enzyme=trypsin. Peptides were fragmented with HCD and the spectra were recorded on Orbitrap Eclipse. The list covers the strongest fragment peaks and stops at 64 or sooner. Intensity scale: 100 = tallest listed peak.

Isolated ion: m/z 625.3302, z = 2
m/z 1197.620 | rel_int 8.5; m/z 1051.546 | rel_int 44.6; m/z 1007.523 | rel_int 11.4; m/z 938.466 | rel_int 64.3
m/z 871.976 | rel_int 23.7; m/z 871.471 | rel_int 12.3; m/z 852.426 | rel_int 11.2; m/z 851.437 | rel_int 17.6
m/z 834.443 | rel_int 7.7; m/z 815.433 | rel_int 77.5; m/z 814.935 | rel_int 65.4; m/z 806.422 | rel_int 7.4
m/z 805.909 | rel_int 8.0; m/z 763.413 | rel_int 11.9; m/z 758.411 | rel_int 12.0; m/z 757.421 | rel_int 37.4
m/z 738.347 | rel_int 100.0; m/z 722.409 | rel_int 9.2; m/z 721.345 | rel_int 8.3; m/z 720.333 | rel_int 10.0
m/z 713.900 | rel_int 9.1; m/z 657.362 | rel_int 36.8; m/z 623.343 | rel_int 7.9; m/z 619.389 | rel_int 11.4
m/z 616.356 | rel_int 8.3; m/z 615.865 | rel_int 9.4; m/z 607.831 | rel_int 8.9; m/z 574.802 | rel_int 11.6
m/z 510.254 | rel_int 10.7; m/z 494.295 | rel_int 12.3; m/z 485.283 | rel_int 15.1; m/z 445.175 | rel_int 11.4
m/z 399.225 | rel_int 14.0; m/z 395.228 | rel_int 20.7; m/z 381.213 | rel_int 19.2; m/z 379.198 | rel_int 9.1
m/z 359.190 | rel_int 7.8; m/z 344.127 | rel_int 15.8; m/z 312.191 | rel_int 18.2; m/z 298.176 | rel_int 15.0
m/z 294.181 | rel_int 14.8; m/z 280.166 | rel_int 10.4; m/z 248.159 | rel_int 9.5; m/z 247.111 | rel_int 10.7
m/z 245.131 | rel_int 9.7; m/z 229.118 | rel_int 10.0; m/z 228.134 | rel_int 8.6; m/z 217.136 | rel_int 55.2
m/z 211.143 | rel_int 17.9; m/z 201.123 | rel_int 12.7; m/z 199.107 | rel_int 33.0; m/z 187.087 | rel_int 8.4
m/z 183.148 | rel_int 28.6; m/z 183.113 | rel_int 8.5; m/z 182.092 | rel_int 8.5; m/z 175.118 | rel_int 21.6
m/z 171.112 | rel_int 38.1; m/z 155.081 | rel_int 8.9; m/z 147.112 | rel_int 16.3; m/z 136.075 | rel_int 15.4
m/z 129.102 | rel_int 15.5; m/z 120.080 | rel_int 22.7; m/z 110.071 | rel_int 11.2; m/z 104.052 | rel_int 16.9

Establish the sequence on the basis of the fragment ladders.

Precursor at m/z 625.3302 and 2+, hence neutral mass 1248.646 Da.

From a start of water plus a proton (19.018), the y ions read from the C-terminal end:
y1 147.112: +128.094 = K
y2 294.181: +147.069 = F
y3 395.228: +101.047 = T
y4 510.254: +115.026 = D
y6 738.347: +228.093 = a mass that would fit D + L/I, or E + V, or M + P, or N + N
y7 851.437: +113.090 = L/I
y8 938.466: +87.029 = S
y9 1051.546: +113.080 = L/I
From: last y ion; to: whole peptide (MH+); difference: 198.11 = a mass that would fit P + T

The b-ion series, read from the N-terminus, with a start of 1.007 (one proton):
b2 199.107: +198.100 = a mass that would fit P + T
b3 312.191: +113.084 = L/I
b4 399.225: +87.034 = S

That gives (198.100 Da)LSL(228.093 Da)DTFK; these steps do not settle the rest. Mass does not tell L from I, so L stands for either.

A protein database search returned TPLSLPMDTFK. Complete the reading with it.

- TP: calculated 198.100, observed 198.100
- PM: calculated 228.093, observed 228.093
Calculated mass 1248.642 Da; observed 1248.646 Da.

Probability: 0.99
Matched peaks:
104.052 → imm(M)
120.080 → imm(F)
129.102 → y1-18
147.112 → y1
171.112 → a2
199.107 → b2
280.166 → int. PLS-18
294.181 → y2
298.176 → int. PLS
312.191 → b3
344.127 → int. PMD
381.213 → b4-18
395.228 → y3
399.225 → b4
445.175 → int. PMDT
494.295 → b5-18
510.254 → y4
574.802 → y10^2+
720.333 → y6-18
738.347 → y6
851.437 → y7
938.466 → y8
1051.546 → y9